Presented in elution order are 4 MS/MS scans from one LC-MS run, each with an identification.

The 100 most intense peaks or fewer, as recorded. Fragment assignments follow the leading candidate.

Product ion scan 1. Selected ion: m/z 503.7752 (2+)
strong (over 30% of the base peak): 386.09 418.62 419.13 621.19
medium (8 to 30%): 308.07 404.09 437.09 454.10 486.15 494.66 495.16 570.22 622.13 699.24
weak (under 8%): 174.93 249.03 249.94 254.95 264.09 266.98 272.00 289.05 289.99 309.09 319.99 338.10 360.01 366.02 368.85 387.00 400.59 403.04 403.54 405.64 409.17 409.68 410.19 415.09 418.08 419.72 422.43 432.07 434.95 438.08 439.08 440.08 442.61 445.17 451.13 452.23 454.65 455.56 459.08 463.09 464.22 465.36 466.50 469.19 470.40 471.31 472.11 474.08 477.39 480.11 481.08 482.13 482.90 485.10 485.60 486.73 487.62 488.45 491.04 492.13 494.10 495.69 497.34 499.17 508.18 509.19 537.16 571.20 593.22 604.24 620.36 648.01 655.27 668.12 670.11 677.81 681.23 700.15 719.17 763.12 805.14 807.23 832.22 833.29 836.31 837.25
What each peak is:
  386.09 y3 +PNR
  499.17 y4 +L
  570.22 y5 +A
  699.24 y6 +E
  836.31 y7 +H
  418.62 y7^2
  454.10 y8^2 +A
  308.07 b3 +VAH
  437.09 b4 +E
  508.18 b5 +A
  621.19 b6 +L
  482.13 y4-NH3
  409.17 a4
  480.11 a5
  494.66 parent-H2O^2
  387.00 y3 13C
  438.08 b4 13C
  509.19 b5 13C
  571.20 y5 13C
  622.13 b6 13C
  700.15 y6 13C
  837.25 y7 13C
Sequence: VAHEALPNR [firm, 99%]
Modified residues: none
Chemical formula: C43H71N15O13
Monoisotopic mass: 1005.5356 Da
Error: +0.3 ppm
Cleavages seen: 6 of 8
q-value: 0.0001

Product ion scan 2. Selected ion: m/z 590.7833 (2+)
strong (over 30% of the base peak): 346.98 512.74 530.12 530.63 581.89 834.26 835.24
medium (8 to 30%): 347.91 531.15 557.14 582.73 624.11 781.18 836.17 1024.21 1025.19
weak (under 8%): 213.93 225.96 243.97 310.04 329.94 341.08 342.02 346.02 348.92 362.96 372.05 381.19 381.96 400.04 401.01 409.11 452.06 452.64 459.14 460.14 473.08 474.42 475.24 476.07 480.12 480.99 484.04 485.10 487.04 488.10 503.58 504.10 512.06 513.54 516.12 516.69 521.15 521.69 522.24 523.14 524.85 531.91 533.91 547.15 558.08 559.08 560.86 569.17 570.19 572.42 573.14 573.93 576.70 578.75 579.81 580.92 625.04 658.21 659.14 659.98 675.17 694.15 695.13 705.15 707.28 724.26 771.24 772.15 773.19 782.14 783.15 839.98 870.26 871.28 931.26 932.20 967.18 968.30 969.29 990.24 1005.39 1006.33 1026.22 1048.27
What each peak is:
  346.98 y3 +PQC
  557.14 y5 +PL
  694.15 y6 +H
  781.18 y7 +S
  484.04 y8^2 +W
  1024.21 y9 +G
  512.74 y9^2
  400.04 b4
  487.04 b5 +S
  624.11 b6 +H
  834.26 b8 +PL
  931.26 b9 +P
  530.12 b10^2 +Q
  329.94 y3-NH3
  372.05 a4
  581.89 parent-H2O^2
  401.01 b4 13C
  488.10 b5 13C
  558.08 y5 13C
  625.04 b6 13C
  695.13 y6 13C
  782.14 y7 13C
  835.24 b8 13C
  1025.19 y9 13C
Sequence: GVGWSHPLPQC [firm, 99%]
Modified residues: none
Chemical formula: C53H77N15O14S
Monoisotopic mass: 1179.5495 Da
Error: +2.1 ppm
Cleavages seen: 8 of 10
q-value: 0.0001
Protein's organism: Homo sapiens

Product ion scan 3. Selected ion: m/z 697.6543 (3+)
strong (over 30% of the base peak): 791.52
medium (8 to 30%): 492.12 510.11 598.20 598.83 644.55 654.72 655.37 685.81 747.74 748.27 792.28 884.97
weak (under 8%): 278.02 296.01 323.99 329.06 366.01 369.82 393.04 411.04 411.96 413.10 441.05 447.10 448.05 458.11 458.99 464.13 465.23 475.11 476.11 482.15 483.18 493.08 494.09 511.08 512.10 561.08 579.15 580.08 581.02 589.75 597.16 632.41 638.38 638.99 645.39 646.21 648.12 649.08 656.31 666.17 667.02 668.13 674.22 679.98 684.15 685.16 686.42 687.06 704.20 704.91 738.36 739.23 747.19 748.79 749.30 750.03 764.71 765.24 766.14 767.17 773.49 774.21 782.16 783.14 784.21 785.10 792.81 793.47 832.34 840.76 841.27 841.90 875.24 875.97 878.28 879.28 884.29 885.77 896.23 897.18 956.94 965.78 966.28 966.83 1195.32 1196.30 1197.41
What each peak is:
  598.20 y11^2
  654.72 y12^2 +L
  748.27 y14^2 +SV
  791.52 y15^2 +S
  840.76 y16^2 +V
  884.29 y17^2 +S
  644.55 y18^3 +Y
  411.04 b4
  510.11 b5 +V
  597.16 b6 +S
  684.15 b7 +S
  783.14 b8 +V
  492.12 b5-H2O
  579.15 b6-H2O
  765.24 b8-H2O
  411.96 b4 13C
  493.08 b5-H2O 13C
  511.08 b5 13C
  580.08 b6-H2O 13C
  685.16 b7 13C
  766.14 b8-H2O 13C
  784.21 b8 13C
Sequence: GCYSVSSVLPGCAEPWNHGK [good, 90%]
Modified residues: none
Chemical formula: C91H135N25O28S2
Monoisotopic mass: 2089.9350 Da
Error: +2.9 ppm
Cleavages seen: 8 of 19
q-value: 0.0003
Protein's organism: Homo sapiens

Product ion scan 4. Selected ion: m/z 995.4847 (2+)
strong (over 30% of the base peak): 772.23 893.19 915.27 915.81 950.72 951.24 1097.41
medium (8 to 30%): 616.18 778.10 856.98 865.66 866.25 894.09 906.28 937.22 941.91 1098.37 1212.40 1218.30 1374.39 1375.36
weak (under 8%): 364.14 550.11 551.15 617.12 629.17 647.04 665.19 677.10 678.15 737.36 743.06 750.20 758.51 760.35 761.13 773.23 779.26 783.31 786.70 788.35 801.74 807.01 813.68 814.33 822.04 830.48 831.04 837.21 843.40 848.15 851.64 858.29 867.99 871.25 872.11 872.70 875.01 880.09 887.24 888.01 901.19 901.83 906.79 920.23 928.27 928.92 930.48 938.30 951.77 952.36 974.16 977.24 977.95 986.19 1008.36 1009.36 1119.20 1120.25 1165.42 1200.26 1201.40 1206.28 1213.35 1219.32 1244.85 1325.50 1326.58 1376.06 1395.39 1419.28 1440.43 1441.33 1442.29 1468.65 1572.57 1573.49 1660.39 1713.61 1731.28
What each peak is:
  616.18 y7
  772.23 y8 +R
  871.25 y9 +V
  1097.41 y11 +PE
  1212.40 y12 +D
  1325.50 y13 +L
  813.68 y15^2 +WD
  887.24 y16^2 +F
  665.19 b5
  778.10 b6 +L
  893.19 b7 +D
  1119.20 b9 +PE
  1218.30 b10 +V
  1374.39 b11 +R
  1572.57 b13 +PT
  865.66 b15^2 +SA
  915.27 b16^2 +V
  950.72 b17^2 +A
  647.04 b5-H2O
  1200.26 b10-H2O
  906.28 b16-H2O^2
  941.91 b17-H2O^2
  750.20 a6
  617.12 y7 13C
  773.23 y8 13C
  779.26 b6 13C
  872.11 y9 13C
  894.09 b7 13C
  1098.37 y11 13C
  1120.25 b9 13C
  1201.40 b10-H2O 13C
  1213.35 y12 13C
  1219.32 b10 13C
  1326.58 y13 13C
  1375.36 b11 13C
  1573.49 b13 13C
Sequence: SEFWDLDPEVRPTSAVAA [firm, 99%]
Modified residues: none
Chemical formula: C89H132N22O30
Monoisotopic mass: 1988.9480 Da
Error: +3.5 ppm
Cleavages seen: 12 of 17
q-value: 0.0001
Protein's organism: Homo sapiens

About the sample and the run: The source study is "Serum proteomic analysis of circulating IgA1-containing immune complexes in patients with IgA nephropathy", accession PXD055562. Species: Homo sapiens. The proteins were cleaved with trypsin. The mass spectrometer used for acquisition was LTQ Orbitrap Velos. Low-resolution MS/MS; allow 0.5 m/z on fragment masses.